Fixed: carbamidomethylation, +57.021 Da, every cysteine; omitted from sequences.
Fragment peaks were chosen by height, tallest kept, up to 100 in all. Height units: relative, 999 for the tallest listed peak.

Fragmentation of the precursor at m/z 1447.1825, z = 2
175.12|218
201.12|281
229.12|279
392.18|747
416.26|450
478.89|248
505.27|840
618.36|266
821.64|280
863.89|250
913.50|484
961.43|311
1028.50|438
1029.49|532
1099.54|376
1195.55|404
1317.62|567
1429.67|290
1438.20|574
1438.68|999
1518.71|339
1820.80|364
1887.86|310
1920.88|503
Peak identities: {"y1": 175.12, "y3": 416.26, "y8": 1028.50, "y9": 1099.54, "y18": 1920.88, "y19++": 1029.49, "b2": 229.12, "b3": 392.18, "b4": 505.27, "b5": 618.36, "b14-H2O": 1429.67, "a2": 201.12, "precursor-H2O++": 1438.20, "precursor-NH3++": 1438.68}
Potential peptides:
* DLYILMSHTSGSAAEAFAHTMQDLQR | strong, 90%
Mods: none
Molecular formula: C124H193N35O41S2
Monoisotopic mass: 2892.3535 Da
Mass error: -1.0 ppm
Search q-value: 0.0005
Protein match: Retinol-binding protein 3 (RBP3, P10745)
Residues: 839-864
Organism: Homo sapiens
Observed mass: 2892.350 Da

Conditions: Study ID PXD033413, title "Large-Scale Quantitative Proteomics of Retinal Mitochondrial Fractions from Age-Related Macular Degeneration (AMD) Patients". The analysed material came from Homo sapiens. Sample details: material: retinal pigment epithelium, organelle-enriched fraction; clinical group: early AMD (Minnesota Grading System stage 2). Protein digestion was performed with trypsin. The experiment used Orbitrap Fusion Lumos as its mass spectrometer.